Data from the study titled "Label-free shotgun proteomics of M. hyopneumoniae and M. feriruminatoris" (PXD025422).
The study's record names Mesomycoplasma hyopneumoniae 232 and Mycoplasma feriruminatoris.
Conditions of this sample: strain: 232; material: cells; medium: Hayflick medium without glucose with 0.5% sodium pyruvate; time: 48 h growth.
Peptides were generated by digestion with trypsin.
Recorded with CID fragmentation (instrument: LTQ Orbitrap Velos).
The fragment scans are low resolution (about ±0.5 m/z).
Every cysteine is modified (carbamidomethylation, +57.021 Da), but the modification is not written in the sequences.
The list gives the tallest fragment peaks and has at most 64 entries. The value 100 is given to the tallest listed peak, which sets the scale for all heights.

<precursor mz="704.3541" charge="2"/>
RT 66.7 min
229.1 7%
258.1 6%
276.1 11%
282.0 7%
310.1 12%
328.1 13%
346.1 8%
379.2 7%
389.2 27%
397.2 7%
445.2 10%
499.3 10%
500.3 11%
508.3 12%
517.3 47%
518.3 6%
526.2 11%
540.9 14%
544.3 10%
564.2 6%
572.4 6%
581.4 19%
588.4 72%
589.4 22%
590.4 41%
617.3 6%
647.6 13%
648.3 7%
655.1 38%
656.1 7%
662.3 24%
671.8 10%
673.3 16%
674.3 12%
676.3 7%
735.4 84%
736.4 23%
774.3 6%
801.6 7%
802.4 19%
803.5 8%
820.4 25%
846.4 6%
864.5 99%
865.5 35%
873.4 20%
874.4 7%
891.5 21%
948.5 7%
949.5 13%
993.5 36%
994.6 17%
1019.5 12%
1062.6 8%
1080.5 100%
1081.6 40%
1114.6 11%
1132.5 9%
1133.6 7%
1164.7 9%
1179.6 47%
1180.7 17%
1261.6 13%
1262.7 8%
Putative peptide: EVVSEEFAQIEK, confident
Modifications: none
Elemental formula: C62H98N14O23
Mass error: +0.5 ppm
Explained intensity: 81%
Organism: Mesomycoplasma hyopneumoniae
Neutral mass: 1406.694 Da
Peaks accounted for:
229.1 7% "b2"
258.1 6% "?"
276.1 11% "y2"
282.0 7% "?"
310.1 12% "b3-H2O"
328.1 13% "b3"
346.1 8% "?"
379.2 7% "?"
389.2 27% "y3"
397.2 7% "b4-H2O"
445.2 10% "?"
499.3 10% "y4-H2O"
500.3 11% "y4-NH3"
508.3 12% "?"
517.3 47% "y4"
518.3 6% "y4 iso1"
526.2 11% "b5-H2O"
540.9 14% "y9^2"
544.3 10% "b5"
564.2 6% "?"
572.4 6% "?"
581.4 19% "y10-H2O^2"
588.4 72% "y5"
589.4 22% "y5 iso1"
590.4 41% "y10^2"
617.3 6% "?"
647.6 13% "?"
648.3 7% "?"
655.1 38% "?"
656.1 7% "?"
662.3 24% "?"
671.8 10% "?"
673.3 16% "b6"
674.3 12% "?"
676.3 7% "?"
735.4 84% "y6"
736.4 23% "y6 iso1"
774.3 6% "?"
801.6 7% "?"
802.4 19% "b7-H2O"
803.5 8% "b7-H2O iso1"
820.4 25% "b7"
846.4 6% "y7-H2O"
864.5 99% "y7"
865.5 35% "y7 iso1"
873.4 20% "b8-H2O"
874.4 7% "?"
891.5 21% "b8"
948.5 7% "?"
949.5 13% "?"
993.5 36% "y8"
994.6 17% "y8 iso1"
1019.5 12% "b9"
1062.6 8% "y9-H2O"
1080.5 100% "y9"
1081.6 40% "y9 iso1"
1114.6 11% "b10-H2O"
1132.5 9% "b10"
1133.6 7% "b10 iso1"
1164.7 9% "?"
1179.6 47% "y10"
1180.7 17% "y10 iso1"
1261.6 13% "b11"
1262.7 8% "b11 iso1"